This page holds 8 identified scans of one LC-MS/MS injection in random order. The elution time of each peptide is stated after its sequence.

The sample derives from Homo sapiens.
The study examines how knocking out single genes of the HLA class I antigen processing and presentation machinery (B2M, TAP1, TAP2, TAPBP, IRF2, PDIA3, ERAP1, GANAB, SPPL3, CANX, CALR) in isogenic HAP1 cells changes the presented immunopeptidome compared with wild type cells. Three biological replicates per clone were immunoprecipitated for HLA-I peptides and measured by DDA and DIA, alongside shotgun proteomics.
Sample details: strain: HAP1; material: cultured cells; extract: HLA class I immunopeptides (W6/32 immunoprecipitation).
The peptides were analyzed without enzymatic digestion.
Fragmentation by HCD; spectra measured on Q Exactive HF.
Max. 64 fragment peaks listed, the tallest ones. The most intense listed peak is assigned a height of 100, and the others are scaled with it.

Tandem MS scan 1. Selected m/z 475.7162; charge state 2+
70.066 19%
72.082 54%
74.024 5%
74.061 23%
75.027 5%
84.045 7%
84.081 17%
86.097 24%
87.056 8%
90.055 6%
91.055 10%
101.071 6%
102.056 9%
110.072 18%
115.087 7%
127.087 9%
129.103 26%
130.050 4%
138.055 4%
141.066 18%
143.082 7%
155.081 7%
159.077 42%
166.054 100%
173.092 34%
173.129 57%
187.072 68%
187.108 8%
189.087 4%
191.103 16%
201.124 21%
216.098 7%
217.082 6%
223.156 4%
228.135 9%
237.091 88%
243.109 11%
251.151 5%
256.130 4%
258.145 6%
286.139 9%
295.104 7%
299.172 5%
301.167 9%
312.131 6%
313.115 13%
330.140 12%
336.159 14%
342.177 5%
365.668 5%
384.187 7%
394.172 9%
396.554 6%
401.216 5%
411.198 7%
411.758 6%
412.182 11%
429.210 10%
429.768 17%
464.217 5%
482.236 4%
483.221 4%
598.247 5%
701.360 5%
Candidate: GEVSNGAVAM(ox) (prob. 99%)
Assigned peaks: 166.054: y1; 237.091: y2; 187.072: b2; 72.082: imm. V; 159.077: a2; 173.092: y2-CH4SO; 336.159: y3; 330.140: internal SNGA; 243.109: internal NGA; 286.139: b3; 228.135: internal GAV; 102.056: imm. E; 87.056: imm. N; 187.108: internal VS; 84.045: imm. E-H2O; 258.145: a3; 299.172: internal GAVA; 598.247: b7-NH3; 464.217: y5; 342.177: internal NGAV
Eluted at 34.3 min

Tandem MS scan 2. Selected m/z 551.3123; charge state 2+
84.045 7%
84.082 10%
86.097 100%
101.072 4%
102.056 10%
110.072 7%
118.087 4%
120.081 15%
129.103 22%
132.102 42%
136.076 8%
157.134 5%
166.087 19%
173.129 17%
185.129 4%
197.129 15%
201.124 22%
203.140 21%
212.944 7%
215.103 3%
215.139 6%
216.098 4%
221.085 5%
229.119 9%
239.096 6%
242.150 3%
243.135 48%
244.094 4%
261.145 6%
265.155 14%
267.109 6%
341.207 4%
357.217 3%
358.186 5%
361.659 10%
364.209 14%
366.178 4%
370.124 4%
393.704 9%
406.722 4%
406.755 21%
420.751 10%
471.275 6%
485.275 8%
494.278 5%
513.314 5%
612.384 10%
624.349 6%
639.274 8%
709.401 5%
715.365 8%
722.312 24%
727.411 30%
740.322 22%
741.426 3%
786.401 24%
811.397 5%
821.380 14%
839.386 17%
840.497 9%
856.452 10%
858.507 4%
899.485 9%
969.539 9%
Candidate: KEVETQALAL (prob. 99%)
Assigned peaks: 86.097: imm. L/I; 132.102: y1; 786.401: b7; 203.140: y2; 102.056: imm. E; 84.082: imm. K-NH3; 899.485: b8; 393.704: b7++; 715.365: b6; 84.045: imm. E-H2O; 358.186: b6++; 101.072: imm. Q; 185.129: y2-H2O; 357.217: b3
Eluted at 71.6 min

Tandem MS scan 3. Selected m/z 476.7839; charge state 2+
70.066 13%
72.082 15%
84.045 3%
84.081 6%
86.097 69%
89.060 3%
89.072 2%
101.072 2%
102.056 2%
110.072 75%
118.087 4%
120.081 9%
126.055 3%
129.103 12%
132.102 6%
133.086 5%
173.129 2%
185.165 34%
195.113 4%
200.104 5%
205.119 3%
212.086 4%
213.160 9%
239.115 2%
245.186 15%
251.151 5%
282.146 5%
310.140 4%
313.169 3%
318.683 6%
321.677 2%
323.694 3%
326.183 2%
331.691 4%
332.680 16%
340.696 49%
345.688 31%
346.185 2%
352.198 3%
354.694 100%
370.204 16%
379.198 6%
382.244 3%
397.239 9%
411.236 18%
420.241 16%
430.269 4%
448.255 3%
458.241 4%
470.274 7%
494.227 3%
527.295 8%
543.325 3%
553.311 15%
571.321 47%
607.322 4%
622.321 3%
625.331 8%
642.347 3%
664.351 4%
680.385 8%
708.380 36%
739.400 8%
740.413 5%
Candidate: REAITHLL (prob. 90%)
Assigned peaks: 354.694: b6++; 110.072: imm. H; 86.097: imm. L/I; 571.321: b5; 708.380: b6; 345.688: b6-H2O++; 411.236: b7++; 245.186: y2; 553.311: b5-H2O; 680.385: a6; 470.274: b4; 132.102: y1; 251.151: internal HL; 543.325: a5; 352.198: internal ITH; 382.244: y3; 84.045: imm. E-H2O; 346.185: b6-NH3++; 239.115: internal TH; 102.056: imm. E
Eluted at 62.3 min

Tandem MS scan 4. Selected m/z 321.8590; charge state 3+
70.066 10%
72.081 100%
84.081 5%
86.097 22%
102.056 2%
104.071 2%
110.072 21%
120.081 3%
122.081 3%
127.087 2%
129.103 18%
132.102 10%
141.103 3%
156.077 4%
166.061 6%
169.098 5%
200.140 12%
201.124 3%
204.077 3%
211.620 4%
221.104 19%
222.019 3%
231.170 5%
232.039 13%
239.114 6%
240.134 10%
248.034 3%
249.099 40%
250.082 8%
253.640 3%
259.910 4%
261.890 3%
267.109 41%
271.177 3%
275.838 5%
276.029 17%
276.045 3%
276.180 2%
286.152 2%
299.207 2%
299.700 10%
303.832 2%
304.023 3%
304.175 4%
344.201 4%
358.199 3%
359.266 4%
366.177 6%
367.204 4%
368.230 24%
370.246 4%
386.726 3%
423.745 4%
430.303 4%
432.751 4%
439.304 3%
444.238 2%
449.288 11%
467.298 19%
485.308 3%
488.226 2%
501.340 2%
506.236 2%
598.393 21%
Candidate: VEHPAAKVL (prob. 99%)
Assigned peaks: 72.081: imm. V; 267.109: internal EH; 249.099: internal EH-H2O; 368.230: y7++; 86.097: imm. L/I; 110.072: imm. H; 598.393: y6; 467.298: internal PAAKV; 200.140: internal AK; 132.102: y1; 240.134: internal PAA; 70.066: imm. P; 299.700: y6++; 366.177: b3; 239.114: internal EH-CO; 84.081: imm. K-NH3; 231.170: y2; 169.098: internal PA; 370.246: internal AAKV; 359.266: y3; 367.204: b7++; 430.303: y4; 423.745: y8-H2O++; 432.751: y8++; 141.103: internal PA-CO; 358.199: b7-H2O++; 201.124: a2; 271.177: internal AAK; 102.056: imm. E; 501.340: y5; 299.207: internal AKV
Eluted at 42.0 min

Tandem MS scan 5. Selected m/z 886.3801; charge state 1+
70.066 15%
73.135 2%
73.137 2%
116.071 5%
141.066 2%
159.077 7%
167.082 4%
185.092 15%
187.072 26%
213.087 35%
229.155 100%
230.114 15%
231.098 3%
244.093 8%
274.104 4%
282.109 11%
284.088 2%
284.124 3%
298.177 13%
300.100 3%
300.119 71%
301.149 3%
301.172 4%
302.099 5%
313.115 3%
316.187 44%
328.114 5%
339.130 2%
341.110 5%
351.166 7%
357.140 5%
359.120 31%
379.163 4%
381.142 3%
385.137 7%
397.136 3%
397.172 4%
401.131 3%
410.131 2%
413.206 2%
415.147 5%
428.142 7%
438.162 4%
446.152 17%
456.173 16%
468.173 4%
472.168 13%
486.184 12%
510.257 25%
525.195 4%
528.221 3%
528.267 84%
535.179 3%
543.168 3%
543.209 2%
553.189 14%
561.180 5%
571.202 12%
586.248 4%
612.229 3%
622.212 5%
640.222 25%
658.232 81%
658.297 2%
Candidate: GEGDPDSPL (prob. 99%)
Assigned peaks: 229.155: y2; 528.267: y5; 658.232: b7; 300.119: internal PDS; 316.187: y3; 213.087: internal DP; 359.120: b4; 187.072: b2; 510.257: y5-H2O; 640.222: b7-H2O; 456.173: b5; 185.092: internal SP; 70.066: imm. P; 553.189: b6-H2O; 298.177: y3-H2O; 571.202: b6; 282.109: internal PDS-H2O; 244.093: b3; 385.137: internal GDPD; 159.077: a2; 328.114: internal DPD; 302.099: internal EGD; 341.110: b4-H2O; 415.147: internal DPDS; 438.162: b5-H2O; 397.172: internal PDSP; 167.082: internal SP-H2O; 284.088: internal EGD-H2O; 543.209: a6; 413.206: y4-H2O
Eluted at 56.2 min

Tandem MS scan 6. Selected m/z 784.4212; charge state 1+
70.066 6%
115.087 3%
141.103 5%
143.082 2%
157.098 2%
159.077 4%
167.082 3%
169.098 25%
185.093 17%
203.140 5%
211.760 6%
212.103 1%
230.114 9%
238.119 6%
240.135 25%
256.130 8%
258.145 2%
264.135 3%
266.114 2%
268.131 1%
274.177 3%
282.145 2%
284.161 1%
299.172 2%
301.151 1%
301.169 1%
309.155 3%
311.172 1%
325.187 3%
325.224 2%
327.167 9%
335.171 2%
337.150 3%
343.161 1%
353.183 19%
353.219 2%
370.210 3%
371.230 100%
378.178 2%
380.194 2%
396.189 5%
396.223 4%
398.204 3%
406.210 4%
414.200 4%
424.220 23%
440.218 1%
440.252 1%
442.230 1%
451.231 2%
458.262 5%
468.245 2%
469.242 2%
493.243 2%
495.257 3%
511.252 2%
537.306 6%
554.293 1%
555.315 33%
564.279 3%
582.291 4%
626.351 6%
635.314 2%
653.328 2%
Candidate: SAAPSPAAL (prob. 99%)
Assigned peaks: 371.230: y4; 555.315: y6; 169.098: internal AP; 240.135: internal AAP; 424.220: internal PSPAA; 353.183: internal APSP; 185.093: internal PS; 327.167: b4; 230.114: b3; 256.130: internal APS; 70.066: imm. P; 238.119: internal APS-H2O; 537.306: y6-H2O; 626.351: y7; 141.103: internal AP-CO; 203.140: y2; 458.262: y5; 396.189: b5-H2O; 582.291: b7; 414.200: b5; 159.077: b2; 564.279: b7-H2O; 274.177: y3; 167.082: internal PS-H2O; 309.155: b4-H2O; 264.135: internal PSP-H2O; 115.087: internal AA-CO; 653.328: b8; 157.098: internal PS-CO; 299.172: a4; 493.243: b6-H2O; 282.145: internal PSP; 511.252: b6; 353.219: y4-H2O; 635.314: b8-H2O; 143.082: internal AA; 440.252: y5-H2O; 554.293: a7
Eluted at 65.5 min

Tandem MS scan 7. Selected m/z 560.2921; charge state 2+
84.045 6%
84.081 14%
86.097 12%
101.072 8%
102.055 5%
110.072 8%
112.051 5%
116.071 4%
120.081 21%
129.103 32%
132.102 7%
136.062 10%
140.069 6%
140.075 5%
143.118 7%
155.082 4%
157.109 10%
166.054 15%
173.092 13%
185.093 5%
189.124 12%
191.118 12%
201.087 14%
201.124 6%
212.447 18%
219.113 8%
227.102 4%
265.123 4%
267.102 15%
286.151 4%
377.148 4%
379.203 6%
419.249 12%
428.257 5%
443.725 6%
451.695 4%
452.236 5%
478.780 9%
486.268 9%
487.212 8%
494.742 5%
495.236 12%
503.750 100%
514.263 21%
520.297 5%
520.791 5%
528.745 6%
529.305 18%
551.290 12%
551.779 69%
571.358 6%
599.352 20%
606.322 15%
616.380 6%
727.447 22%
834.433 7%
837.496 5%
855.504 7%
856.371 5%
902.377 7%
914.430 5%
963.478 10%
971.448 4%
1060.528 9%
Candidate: REVESRSSGL (prob. 99%)
Assigned peaks: 551.779: precursor-NH3++; 514.263: b4; 606.322: y6; 551.290: precursor-H2O++; 189.124: y2; 86.097: imm. L/I; 963.478: y9; 486.268: a4; 132.102: y1; 834.433: y8; 379.203: b6++; 84.045: imm. E-H2O; 494.742: b9++; 102.055: imm. E; 914.430: b8-NH3; 286.151: b2; 971.448: b9-NH3
Eluted at 24.0 min

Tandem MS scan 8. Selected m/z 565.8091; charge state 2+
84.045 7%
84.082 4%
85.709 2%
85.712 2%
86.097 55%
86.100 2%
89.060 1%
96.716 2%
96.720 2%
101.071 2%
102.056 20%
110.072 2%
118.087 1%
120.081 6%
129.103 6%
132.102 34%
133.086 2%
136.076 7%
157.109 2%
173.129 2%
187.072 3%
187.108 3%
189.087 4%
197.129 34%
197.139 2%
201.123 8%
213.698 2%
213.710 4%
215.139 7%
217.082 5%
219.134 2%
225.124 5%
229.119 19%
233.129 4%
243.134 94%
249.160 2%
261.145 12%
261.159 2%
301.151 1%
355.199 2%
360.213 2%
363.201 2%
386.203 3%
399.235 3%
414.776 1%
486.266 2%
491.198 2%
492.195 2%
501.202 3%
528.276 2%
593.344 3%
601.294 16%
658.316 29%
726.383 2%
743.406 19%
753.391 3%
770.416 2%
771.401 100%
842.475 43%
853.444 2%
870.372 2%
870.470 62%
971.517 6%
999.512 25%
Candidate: REISDGLVEI (prob. 99%)
Assigned peaks: 771.401: b7; 243.134: y2-H2O; 870.470: b8; 86.097: imm. L/I; 842.475: a8; 132.102: y1; 658.316: b6; 999.512: b9; 102.056: imm. E; 229.119: internal VE; 743.406: a7; 601.294: b5; 261.145: y2; 201.123: internal IS; 84.045: imm. E-H2O; 971.517: a9; 399.235: b3; 386.203: b7++; 753.391: b7-H2O; 173.129: internal IS-CO; 486.266: b4; 360.213: y3; 853.444: b8-NH3; 301.151: b5++
Eluted at 85.9 min